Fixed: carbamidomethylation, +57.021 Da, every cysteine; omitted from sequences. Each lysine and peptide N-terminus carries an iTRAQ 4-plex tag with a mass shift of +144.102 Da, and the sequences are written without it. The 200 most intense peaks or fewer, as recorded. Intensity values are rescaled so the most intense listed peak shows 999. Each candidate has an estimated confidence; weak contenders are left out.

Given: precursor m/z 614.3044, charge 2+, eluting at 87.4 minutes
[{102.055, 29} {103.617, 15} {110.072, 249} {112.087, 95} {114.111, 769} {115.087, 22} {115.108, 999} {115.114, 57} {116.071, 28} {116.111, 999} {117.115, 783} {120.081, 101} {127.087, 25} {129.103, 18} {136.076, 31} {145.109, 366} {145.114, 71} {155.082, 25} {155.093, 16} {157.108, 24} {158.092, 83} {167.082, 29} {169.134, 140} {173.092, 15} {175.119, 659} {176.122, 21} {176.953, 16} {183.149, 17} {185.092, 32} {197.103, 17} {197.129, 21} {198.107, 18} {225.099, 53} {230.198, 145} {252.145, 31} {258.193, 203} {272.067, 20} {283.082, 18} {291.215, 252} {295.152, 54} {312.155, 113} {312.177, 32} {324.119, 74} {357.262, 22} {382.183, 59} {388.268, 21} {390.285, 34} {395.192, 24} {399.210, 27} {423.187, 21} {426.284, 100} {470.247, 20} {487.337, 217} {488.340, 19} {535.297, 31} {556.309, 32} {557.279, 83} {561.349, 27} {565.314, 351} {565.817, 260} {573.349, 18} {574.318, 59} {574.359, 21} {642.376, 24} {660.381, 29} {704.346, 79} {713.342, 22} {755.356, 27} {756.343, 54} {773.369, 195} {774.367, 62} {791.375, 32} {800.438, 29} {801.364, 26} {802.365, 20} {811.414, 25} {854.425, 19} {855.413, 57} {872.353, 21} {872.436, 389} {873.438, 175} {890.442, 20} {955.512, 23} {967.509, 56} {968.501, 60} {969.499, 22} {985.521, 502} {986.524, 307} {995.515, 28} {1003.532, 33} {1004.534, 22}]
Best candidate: LVS(ph)FSASHR
ID confidence: 99%
Chemical formula: C48[13C]3H83N15[15N]O17P | Share of listed intensity explained: 72% | Bonds covered: 8 of 8 | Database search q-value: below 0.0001 | Protein's organism: Mus musculus
Matched peaks: 110.072 = imm. H; 112.087 = imm. R-NH3; 114.111 = tag reporter; 115.108 = tag reporter; 115.114 = tag reporter; 116.111 = tag reporter; 117.115 = tag reporter; 120.081 = imm. F; 145.109 = tag ion; 157.108 = y1-H2O; 158.092 = y1-NH3; 175.119 = y1; 176.122 = y1 M+1; 197.103 = internal-SH-CO; 225.099 = internal-SH; 230.198 = a1; 258.193 = b1; 295.152 = y2-NH3; 312.177 = y2; 357.262 = b2; 382.183 = y3-NH3; 399.210 = y3; 426.284 = b3-H3PO4; 470.247 = y4; 557.279 = y5; 565.314 = precursor-H3PO4++; 565.817 = precursor-H3PO4++ M+1; 573.349 = b4-H3PO4; 660.381 = b5-H3PO4; 704.346 = y6; 773.369 = y7-H3PO4; 774.367 = y7-H3PO4 M+1; 872.436 = y8-H3PO4; 873.438 = y8-H3PO4 M+1; 955.512 = b8-H3PO4

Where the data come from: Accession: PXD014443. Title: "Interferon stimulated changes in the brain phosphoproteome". Sample species: Mus musculus. Sample conditions: material: primary astrocytes; extract: singly phosphorylated peptides; fraction: 2. Enzymatic digestion was performed using trypsin. Instrument | Q Exactive.